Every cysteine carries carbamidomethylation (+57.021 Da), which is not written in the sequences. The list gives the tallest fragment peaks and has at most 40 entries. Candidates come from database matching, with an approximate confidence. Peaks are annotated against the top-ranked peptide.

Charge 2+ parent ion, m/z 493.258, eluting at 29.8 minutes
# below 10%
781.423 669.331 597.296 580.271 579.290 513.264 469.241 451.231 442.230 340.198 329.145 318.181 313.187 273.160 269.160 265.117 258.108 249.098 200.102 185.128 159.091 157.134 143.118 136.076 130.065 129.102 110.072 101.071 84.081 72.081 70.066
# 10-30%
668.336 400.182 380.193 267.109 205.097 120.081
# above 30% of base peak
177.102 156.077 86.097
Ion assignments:
- 156.077: y1
- 269.160: y2
- 340.198: y3
- 469.241: y4
- 597.296: y5
- 668.336: y6
- 781.423: y7
- 205.097: b2
- 318.181: b3
- 451.231: y4-H2O
- 579.290: y5-H2O
- 580.271: y5-NH3
- 177.102: a2
- 157.134: int(IA-CO)
- 185.128: int(IA)
- 200.102: int(AQ)
- 258.108: int(QE)
- 313.187: int(IAQ)
- 329.145: int(AQE)
- 400.182: int(AQEA)
- 442.230: int(IAQE)
- 86.097: imm(L/I)
- 101.071: imm(Q)
- 110.072: imm(H)
- 120.081: imm(F)
Shortlist:
1. GFIAQEAIH (confidence 99%)
PTMs: none; Elemental formula: C45H68N12O13; Calculated mass: 984.5029 Da; Share of listed intensity explained: 83%; Bonds covered: 7 of 8; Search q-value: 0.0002; From protein: Metal-dependent hydrolase (CCNA_01406, A0A0H3C6G1); Position in protein: 79-87; Precursor neutral mass: 984.501 Da

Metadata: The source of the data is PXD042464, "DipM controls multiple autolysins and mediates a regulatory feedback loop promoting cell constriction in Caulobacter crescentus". Source species: Caulobacter vibrioides. Formaldehyde-crosslinked cells grown in M2G with xylose were lysed (French press, Triton X-100), anti-FLAG magnetic bead pull-down, on-bead trypsin digestion, C18 cleanup, LC-MS/MS on Q Exactive Plus. The sample: strain: NA1000 derivative; material: cells; extract: anti-FLAG co-immunoprecipitation after formaldehyde crosslinking. The peptides result from digestion with trypsin. How were the spectra acquired? On Q Exactive Plus, using HCD.